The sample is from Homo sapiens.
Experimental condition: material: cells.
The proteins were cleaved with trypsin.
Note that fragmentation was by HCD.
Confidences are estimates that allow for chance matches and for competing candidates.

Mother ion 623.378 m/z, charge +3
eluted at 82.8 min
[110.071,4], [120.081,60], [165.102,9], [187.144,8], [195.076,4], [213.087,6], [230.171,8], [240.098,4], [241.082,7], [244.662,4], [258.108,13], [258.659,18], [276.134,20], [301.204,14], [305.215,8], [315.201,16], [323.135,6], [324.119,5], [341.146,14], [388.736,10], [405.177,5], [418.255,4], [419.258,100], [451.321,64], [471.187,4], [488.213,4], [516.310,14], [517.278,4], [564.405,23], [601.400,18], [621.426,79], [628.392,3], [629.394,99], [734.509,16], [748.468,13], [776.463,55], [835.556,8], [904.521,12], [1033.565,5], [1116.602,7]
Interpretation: [TMTpro]-NPLFQETLGLK[TMTpro]
Reliability: near certain, 99%
Elemental formula: C74[13C]14H144N16[15N]4O23
Theoretical neutral mass: 1867.1064 Da
Explained intensity: 80%
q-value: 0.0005
From protein: Mitochondrial ribosome-associated GTPase 1 (MTG1, Q9BT17)
Residues: 66-76
Species: Homo sapiens
Fragment ions: 120.081 [immonium F]; 240.098 [internal QE-H2O]; 258.108 [internal QE]; 276.134 [internal FQ]; 305.215 [tag ion]; 405.177 [internal FQE]; 419.258 [b1]; 451.321 [y1]; 516.310 [b2]; 564.405 [y2]; 601.400 [a3]; 621.426 [y3]; 629.394 [b3]; 734.509 [y4]; 748.468 [a4]; 776.463 [b4]; 835.556 [y5]; 904.521 [b5]; 1033.565 [b6]; 1116.602 [b7-H2O]